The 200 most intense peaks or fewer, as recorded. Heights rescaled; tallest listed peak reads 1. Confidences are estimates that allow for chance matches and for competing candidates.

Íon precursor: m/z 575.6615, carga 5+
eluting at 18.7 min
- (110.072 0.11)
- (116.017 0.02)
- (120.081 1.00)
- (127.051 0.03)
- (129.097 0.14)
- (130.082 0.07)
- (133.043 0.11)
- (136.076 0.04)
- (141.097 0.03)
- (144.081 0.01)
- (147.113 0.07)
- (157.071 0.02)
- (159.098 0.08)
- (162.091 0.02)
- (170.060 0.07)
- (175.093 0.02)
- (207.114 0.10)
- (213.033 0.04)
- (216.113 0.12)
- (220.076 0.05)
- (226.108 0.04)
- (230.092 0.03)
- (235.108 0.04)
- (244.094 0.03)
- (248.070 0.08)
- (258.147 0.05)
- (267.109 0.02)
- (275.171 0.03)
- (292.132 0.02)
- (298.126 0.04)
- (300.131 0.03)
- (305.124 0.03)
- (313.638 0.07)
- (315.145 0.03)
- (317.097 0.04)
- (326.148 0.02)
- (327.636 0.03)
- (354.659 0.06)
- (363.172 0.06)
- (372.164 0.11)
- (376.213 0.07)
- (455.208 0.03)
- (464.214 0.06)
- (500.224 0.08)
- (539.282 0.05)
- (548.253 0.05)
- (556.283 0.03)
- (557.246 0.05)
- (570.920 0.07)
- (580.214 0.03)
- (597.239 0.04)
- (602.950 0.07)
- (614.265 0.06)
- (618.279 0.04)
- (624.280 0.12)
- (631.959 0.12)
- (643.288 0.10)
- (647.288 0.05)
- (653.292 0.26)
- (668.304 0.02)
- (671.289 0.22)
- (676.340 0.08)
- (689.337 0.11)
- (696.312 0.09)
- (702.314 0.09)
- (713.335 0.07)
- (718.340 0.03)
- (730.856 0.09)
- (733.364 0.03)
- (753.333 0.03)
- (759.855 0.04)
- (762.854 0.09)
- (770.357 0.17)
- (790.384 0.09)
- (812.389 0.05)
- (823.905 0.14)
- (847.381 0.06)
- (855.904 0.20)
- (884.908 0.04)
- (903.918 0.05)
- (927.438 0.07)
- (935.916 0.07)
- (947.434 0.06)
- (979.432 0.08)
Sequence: (+57.02)-WQQGNVFSC(+57.02)SVM(+15.99)HEALHNHYTQK
Assignment confidence: medium, 75%
Runners-up: none found
Annotation:
110.072  imm. H
120.081  imm. F
133.043  imm. C(cam)
136.076  imm. Y
147.113  y1
207.114  int(FS-CO)
216.113  a1
220.076  int(SC(+57.02)-CO)
235.108  int(FS)
248.070  int(SC(+57.02))
258.147  y2-NH3
267.109  int(HE)
275.171  y2
300.131  int(QGN)
372.164  b2
500.224  b3
539.282  y4
556.283  y9++
557.246  b4
624.280  y15+++
653.292  y16+++
671.289  b5
676.340  y5
689.337  y11++
702.314  y17+++
730.856  y12-CH4SO++
753.333  b6-NH3
762.854  y12++
770.357  b6
790.384  y6
812.389  y13++
823.905  y14-CH4SO++
847.381  y14-NH3++
855.904  y14++
903.918  y15-CH4SO++
927.438  y7
935.916  y15++
947.434  y16-CH4SO++
979.432  y16++

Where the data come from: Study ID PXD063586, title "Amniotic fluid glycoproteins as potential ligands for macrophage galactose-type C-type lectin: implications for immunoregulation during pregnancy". Taxonomy: Homo sapiens. Lectin (MGL, WFL, VVL) pull-down from amniotic fluid; TCEP reduction, MMTS alkylation, trypsin digestion; Evosep One with PepSep C18 column (44 or 88 min gradient); Orbitrap Exploris 480, positive mode, DDA top 40, HCD. Conditions of this sample: material: amniotic fluid. The digestion used trypsin. The peptides were measured on Orbitrap Exploris 480.